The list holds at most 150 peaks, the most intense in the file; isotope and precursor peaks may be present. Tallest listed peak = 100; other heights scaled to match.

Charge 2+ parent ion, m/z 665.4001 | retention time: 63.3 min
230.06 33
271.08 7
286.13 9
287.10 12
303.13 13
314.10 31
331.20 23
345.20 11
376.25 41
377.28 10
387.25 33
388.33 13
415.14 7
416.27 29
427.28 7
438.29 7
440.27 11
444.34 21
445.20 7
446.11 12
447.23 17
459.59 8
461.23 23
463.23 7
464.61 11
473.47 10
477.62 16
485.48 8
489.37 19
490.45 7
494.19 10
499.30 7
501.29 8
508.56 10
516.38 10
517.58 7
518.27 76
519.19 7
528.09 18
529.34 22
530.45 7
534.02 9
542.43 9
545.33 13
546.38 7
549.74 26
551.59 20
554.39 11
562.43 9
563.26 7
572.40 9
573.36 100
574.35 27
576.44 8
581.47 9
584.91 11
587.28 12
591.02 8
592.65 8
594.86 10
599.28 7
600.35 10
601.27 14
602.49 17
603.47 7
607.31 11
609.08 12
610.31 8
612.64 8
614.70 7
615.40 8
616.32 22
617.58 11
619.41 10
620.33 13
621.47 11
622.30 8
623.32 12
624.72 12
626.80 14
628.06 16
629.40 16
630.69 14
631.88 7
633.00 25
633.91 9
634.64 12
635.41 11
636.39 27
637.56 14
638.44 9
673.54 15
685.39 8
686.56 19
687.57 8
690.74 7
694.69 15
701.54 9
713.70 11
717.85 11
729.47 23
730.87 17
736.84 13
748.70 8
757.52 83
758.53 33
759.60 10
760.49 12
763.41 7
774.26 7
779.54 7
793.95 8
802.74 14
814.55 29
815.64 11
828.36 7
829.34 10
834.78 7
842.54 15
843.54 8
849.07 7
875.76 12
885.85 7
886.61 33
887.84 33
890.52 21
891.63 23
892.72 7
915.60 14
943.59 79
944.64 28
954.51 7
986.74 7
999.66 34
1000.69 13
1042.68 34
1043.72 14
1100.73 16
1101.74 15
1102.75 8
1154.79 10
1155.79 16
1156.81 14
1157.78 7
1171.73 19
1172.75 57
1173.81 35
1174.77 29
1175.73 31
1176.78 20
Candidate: (tmt)-TLEALGEVLR
Probability correct: 0.99
PTMs: a TMT 6/10/11-plex tag on the N-terminus | Formula: C56[13C]4H105N14[15N]O18 | Precursor error: -0.8 ppm | Explained intensity: 29% | Backbone bonds with an ion: 8 of 9 | Neutral mass: 1328.786 Da
Fragment matches:
- y3, 387.25
- y4, 516.38
- y6, 686.56
- y7, 757.52
- y8, 886.61
- y9, 999.66
- b1, 331.20
- b2, 444.34
- b6, 814.55
- b7, 943.59
- b8, 1042.68
- b9, 1155.79
- y4-NH3, 499.30
- a2, 416.27
- a3, 545.33
- y5 or b3, 573.36
- b2 iso1, 445.20
- y6 iso1, 687.57
- y7 iso1, 758.53
- b6 iso1, 815.64
- b7 iso1, 944.64
- y9 iso1, 1000.69
- b8 iso1, 1043.72
- b9 iso1, 1156.81

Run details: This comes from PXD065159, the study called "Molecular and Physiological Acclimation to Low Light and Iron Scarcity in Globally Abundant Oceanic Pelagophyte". Species sampled: Pelagomonas calceolata. The sample: strain: CCMP1756; material: cells; medium: Aquil synthetic seawater; mixed conditions: iron replete, deplete and resupply at high and low light, day and night, plus pooled reference; fraction: 3. Cleavage enzyme: trypsin. Spectra from LTQ Orbitrap Velos, fragmentation method CID. Fragment masses are of low resolution, good to about 0.5 m/z.